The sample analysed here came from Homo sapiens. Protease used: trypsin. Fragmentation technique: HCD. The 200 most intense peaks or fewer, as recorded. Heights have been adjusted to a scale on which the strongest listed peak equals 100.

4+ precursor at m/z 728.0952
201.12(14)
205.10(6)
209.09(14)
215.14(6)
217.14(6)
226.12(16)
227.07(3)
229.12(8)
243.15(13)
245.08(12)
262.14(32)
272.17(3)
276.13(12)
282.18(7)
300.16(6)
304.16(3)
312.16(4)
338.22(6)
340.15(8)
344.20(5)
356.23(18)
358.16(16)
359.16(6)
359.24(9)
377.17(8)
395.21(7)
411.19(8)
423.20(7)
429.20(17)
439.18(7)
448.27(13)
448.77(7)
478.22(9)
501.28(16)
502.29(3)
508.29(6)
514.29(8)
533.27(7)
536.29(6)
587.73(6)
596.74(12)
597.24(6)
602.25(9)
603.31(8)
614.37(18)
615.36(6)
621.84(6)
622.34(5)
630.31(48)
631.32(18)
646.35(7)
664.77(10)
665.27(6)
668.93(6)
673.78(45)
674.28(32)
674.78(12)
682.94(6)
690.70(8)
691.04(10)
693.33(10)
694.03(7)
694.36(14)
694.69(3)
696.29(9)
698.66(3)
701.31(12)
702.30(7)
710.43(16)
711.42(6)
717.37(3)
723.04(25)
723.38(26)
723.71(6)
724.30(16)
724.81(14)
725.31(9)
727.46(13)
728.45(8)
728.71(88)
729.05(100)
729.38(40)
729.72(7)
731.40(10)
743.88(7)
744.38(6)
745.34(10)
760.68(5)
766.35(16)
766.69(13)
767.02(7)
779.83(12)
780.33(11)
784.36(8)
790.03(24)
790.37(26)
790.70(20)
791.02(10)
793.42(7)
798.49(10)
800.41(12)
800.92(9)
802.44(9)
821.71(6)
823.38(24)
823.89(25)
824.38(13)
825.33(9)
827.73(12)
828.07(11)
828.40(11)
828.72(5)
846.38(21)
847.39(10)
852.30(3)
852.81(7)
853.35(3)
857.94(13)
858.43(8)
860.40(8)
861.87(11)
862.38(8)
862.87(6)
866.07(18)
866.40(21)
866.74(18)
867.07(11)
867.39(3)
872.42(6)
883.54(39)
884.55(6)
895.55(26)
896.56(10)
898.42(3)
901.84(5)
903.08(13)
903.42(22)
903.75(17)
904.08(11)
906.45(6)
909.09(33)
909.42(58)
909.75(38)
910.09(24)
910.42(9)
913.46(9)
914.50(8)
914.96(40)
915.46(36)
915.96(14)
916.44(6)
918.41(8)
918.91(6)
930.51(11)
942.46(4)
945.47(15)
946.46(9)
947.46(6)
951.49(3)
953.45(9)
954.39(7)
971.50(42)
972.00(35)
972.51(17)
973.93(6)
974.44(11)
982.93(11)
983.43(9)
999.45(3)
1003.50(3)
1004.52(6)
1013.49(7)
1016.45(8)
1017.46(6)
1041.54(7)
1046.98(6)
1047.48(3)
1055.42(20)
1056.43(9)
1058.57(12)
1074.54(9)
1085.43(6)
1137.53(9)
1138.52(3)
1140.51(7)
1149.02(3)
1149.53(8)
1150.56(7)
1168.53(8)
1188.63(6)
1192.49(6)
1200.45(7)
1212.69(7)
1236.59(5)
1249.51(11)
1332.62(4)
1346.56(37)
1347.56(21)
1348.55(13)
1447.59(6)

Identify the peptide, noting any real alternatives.
ALEDLAGFKELFQTPGHTEESMTDDK
Confidence: secure

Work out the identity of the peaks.
y2	262.14
y3	377.17
y4	478.22
y6	696.29
y7	825.33
y8	954.39
y9	1055.42
y10	1192.49
y10 2+	596.74
y11	1249.51
y12	1346.56
y12 2+	673.78
y13	1447.59
y13 2+	724.30
y15 2+	861.87
y16 2+	918.41
y17 2+	982.93
y18 2+	1046.98
y20 2+	1149.02
y20 3+	766.35
y21 3+	790.03
y22 3+	827.73
y23 3+	866.07
y24 3+	909.09
b4	429.20
b10	1074.54
y10-H2O 2+	587.73
y12-H2O 2+	664.77
y14-NH3 2+	779.83
y15-NH3 2+	853.35
y17-H2O 2+	973.93
y20-NH3 2+	1140.51
b4-H2O	411.19
AGF internal	276.13
DLA internal	300.16
LED-H2O internal	340.15
LED internal	358.16
y10 2+ iso1	597.24
y12-H2O 2+ iso1	665.27
y12 2+ iso1	674.28
y12 2+ iso2	674.78
y13 2+ iso1	724.81
y13 2+ iso2	725.31
y20 3+ iso1	766.69
y20 3+ iso2	767.02
y14-NH3 2+ iso1	780.33
y21 3+ iso1	790.37
y21 3+ iso2	790.70
y21 3+ iso3	791.02
y22 3+ iso1	828.07
y22 3+ iso2	828.40
y15 2+ iso1	862.38
y23 3+ iso1	866.40
y23 3+ iso2	866.74
y23 3+ iso3	867.07
y24 3+ iso1	909.42
y24 3+ iso2	909.75
y24 3+ iso3	910.09
y16 2+ iso1	918.91
y17-H2O 2+ iso1	974.44
y17 2+ iso1	983.43
y18 2+ iso1	1047.48
y20 2+ iso1	1149.53
y12 iso1	1347.56
y12 iso2	1348.55

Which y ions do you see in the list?
y2, y3, y4, y6, y7, y8, y9, y10, y11, y12, y13, y15, y16, y17, y18, y20, y21, y22, y23 and y24.

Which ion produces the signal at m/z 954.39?
Identity of m/z 954.39: y8 - the last 8 residues (EESMTDDK), charge 1+.

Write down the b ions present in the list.
b4 and b10.